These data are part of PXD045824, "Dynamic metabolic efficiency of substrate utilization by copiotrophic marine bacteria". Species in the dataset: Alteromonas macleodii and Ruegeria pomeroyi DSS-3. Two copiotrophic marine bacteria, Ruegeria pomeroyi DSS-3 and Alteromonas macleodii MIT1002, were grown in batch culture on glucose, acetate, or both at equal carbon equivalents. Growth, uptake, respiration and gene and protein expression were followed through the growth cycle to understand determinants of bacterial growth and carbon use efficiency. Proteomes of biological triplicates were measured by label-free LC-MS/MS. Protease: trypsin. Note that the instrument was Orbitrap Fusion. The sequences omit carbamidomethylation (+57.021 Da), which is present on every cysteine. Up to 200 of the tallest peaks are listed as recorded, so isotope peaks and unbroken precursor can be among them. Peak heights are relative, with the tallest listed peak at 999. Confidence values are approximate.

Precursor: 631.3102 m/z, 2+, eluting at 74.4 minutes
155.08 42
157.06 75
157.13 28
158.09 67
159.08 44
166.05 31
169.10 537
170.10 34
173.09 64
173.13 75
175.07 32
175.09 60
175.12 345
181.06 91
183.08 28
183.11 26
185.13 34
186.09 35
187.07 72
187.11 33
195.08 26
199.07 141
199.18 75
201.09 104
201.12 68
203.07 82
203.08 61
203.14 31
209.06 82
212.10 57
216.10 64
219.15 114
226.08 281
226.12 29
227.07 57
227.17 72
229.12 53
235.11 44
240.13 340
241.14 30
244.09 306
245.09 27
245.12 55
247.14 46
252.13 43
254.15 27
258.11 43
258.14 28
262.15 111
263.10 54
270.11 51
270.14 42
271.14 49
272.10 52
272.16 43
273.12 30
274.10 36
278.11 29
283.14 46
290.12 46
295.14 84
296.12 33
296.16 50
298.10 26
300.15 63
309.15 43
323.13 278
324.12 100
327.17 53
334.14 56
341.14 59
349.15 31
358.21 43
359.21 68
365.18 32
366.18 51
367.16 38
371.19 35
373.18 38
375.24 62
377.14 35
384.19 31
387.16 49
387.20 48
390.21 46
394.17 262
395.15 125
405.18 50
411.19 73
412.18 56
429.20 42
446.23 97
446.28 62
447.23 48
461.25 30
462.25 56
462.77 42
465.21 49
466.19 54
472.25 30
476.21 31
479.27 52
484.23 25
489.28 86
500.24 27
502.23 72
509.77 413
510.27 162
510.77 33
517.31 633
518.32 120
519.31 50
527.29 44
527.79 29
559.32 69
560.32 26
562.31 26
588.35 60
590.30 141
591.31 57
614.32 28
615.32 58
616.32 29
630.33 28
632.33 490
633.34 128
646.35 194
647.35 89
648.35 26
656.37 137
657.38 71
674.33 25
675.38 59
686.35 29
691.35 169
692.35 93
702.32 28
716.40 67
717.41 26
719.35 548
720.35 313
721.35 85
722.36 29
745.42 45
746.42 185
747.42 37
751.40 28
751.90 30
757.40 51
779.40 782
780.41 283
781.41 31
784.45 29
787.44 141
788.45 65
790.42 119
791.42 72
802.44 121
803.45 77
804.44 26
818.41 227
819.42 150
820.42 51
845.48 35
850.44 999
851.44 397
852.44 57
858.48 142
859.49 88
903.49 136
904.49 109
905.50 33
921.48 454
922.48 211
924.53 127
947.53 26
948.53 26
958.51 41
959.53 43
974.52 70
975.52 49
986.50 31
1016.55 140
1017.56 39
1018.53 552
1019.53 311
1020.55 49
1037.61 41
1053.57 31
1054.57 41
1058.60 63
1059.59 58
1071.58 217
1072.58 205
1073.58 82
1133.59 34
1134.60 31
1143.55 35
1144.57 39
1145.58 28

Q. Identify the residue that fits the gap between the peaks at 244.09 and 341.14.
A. The match is proline (P): gap 97.05, residue mass 97.05.

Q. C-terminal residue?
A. That is arginine (R).

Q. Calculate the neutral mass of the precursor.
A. The value is 1260.606 Da, the product of (m/z − 1.00728) and 2.

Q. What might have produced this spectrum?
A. ENPAAFDAALSR [0.99]

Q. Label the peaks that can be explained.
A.
175.12	y1
262.15	y2
375.24	y3
517.31	y5
779.40	y7
390.21	y7^2
850.44	y8
921.48	y9
461.25	y9^2
1018.53	y10
509.77	y10^2
244.09	b2
341.14	b3
412.18	b4
158.09	y1-NH3
245.12	y2-NH3
358.21	y3-NH3
614.32	y6-H2O
226.08	b2-H2O
227.07	b2-NH3
323.13	b3-H2O
324.12	b3-NH3
394.17	b4-H2O
395.15	b4-NH3
465.21	b5-H2O
466.19	b5-NH3
216.10	a2
384.19	a4
157.13	internal-AL-CO
159.08	internal-DA-CO
169.10	internal-PA
173.13	internal-LS-CO
183.11	internal-LS-H2O
185.13	internal-AL
187.07	internal-DA
201.12	internal-LS
212.10	internal-NP
235.11	internal-FD-CO
240.13	internal-PAA
254.15	internal-ALS-H2O
258.11	internal-DAA
263.10	internal-FD
272.16	internal-ALS
283.14	internal-NPA
334.14	internal-AFD
371.19	internal-DAAL
405.18	internal-AAFD
502.23	internal-PAAFD
170.10	internal-PA+i
241.14	internal-PAA+i
245.09	b2+i
510.27	y10^2+i
510.77	y10^2+2i
518.32	y5+i
519.31	y5+2i
780.41	y7+i
781.41	y7+2i
851.44	y8+i
852.44	y8+2i
922.48	y9+i
1019.53	y10+i
1020.55	y10+2i
Further peaks fit a co-eluting peptide: SDANPTGLDAYKPAEIAR/3 at m/z 630.32, with b2 203.07, b3 274.10, y5 559.32, y6 656.37, y8 947.53, y10 1133.59